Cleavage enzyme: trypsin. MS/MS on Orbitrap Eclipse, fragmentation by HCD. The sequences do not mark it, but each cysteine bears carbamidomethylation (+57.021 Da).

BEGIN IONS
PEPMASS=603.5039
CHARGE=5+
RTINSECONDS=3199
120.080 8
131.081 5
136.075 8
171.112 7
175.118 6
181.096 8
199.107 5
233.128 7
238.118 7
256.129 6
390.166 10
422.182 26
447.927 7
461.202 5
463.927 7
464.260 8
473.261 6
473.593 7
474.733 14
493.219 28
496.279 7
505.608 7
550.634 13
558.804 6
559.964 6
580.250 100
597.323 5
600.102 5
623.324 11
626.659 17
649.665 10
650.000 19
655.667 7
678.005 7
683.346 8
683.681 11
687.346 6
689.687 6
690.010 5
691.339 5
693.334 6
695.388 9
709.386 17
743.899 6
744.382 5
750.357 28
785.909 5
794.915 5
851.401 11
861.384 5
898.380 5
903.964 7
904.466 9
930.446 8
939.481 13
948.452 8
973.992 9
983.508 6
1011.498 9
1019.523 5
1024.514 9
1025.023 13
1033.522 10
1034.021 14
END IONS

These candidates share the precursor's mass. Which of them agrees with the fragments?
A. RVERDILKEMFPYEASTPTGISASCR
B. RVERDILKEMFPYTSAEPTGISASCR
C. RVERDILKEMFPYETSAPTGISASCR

Chosen: A (RVERDILKEMFPYEASTPTGISASCR). Per candidate, the matched b and y ions number 18 for A, 14 for B and 15 for C.

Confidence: 0.99
Annotated peaks: 580.250: y5, 493.219: y4, 750.357: y7, 422.182: y3, 626.659: b15+++, 709.386: b11++, 1034.021: b17++ iso1, 474.733: y9++, 1025.023: b17-H2O++ iso1, 939.481: b15++, 851.401: y8, 390.166: internal PYE, 1033.522: b17++, 1024.514: b17-H2O++, 904.466: b14++ iso1, 973.992: b16-H2O++, 120.080: b2-NH3++, 930.446: y9-H2O, 136.075: Y immonium, 948.452: y9, 181.096: internal TP-H2O, 655.667: b16+++, 238.118: internal PTG-H2O, 505.608: b12+++, 171.112: internal GI, 473.593: b11+++ iso1, 903.964: b14++, 473.261: b11+++, 693.334: y6, 175.118: y1, 256.129: internal PTG, 559.964: b13+++, 600.102: parent-NH3^5, 461.202: internal PYEA, 199.107: internal TP